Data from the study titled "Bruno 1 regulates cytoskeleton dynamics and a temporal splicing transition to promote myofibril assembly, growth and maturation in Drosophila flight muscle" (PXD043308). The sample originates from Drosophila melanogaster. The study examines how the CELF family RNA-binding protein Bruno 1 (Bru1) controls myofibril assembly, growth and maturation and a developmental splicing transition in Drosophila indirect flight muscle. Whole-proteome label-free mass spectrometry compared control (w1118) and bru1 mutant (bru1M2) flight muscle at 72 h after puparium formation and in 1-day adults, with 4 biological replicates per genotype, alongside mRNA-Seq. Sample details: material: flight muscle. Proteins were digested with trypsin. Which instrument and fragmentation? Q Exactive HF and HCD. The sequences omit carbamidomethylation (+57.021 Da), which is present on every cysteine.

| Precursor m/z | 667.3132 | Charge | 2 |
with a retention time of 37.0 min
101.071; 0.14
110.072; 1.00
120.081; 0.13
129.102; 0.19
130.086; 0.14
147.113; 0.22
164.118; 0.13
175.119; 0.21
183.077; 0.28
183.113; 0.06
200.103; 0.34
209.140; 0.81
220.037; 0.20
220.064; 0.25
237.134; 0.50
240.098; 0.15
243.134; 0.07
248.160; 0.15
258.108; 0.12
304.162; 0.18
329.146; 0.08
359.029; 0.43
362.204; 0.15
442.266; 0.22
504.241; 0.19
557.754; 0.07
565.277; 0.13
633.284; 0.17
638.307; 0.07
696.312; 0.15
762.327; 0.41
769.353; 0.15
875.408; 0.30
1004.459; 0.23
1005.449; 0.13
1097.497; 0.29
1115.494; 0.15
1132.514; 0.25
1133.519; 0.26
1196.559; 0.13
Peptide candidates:
  HVDNVMFENTK: very high
Molecular formula: C57H88N16O19S
Mass error: -1.0 ppm
Bond coverage: 7 of 10
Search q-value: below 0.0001
Organism: Drosophila melanogaster
Precursor neutral mass: 1332.612 Da
Order not shown by the fragments: D3-V5, F7-E8
Peaks accounted for:
110.072	Imm-H
209.140	a(2)
237.134	b(2)
1097.497	y(9)
147.113	y(1)
129.102	y(1)-H2O
769.353	y(6)
362.204	y(3)
696.312	b(6)
248.160	y(2)
130.086	y(1)-NH3
1196.559	y(10)
565.277	b(5)
120.081	Imm-F
329.146	int. VDN
638.307	y(5)